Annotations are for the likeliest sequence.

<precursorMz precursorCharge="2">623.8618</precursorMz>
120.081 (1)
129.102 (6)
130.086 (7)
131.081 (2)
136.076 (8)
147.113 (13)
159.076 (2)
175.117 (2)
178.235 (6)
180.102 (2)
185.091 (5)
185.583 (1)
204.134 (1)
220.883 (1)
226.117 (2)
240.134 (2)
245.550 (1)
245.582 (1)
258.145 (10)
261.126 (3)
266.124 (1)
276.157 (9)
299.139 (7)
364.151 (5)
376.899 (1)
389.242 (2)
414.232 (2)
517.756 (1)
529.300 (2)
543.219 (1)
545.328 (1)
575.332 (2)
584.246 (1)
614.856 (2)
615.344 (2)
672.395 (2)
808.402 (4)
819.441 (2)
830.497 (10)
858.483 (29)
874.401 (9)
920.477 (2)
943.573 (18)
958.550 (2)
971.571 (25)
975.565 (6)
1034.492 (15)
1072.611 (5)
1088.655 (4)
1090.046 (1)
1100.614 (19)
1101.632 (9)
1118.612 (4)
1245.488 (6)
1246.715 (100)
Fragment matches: 147.113: y1 +K; 276.157: y2 +E; 389.242: y3 +I; 975.565: y8; 1088.655: y9 +I; 159.076: b2 +SA; 575.332: b5 +IFR; 858.483: b8 +PSV; 971.571: b9 +I; 1100.614: b10 +E; 129.102: y1-H2O; 130.086: y1-NH3; 258.145: y2-H2O; 131.081: a2; 830.497: a8; 943.573: a9; 614.856: prec-H2O²⁺; 615.344: prec-NH3²⁺; 1246.715: prec; 120.081: immonium F
Best candidate: SAIFRPSVIEK - 0.99
Chemical formula: C57H95N15O16 | Bond coverage: 6 of 10 | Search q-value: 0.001 | Protein: asparaginase (LOC113504784, A0A7E5WQV4) | Location: 259-269 | Species: Trichoplusia ni | Observed mass: 1245.709 Da | Order not shown by the fragments: S1-A2, F4-R5, P6-V8

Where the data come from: The study's record names Spodoptera frugiperda and Trichoplusia ni. Sample conditions: strain: High Five; material: cells; extract: tryptic peptides, high pH reversed-phase prefractionated; method: MaxQuant Andromeda peak list, HCD FTMS. Protein digestion was performed with trypsin. Charge deconvolution was applied to those fragments whose charge was readable.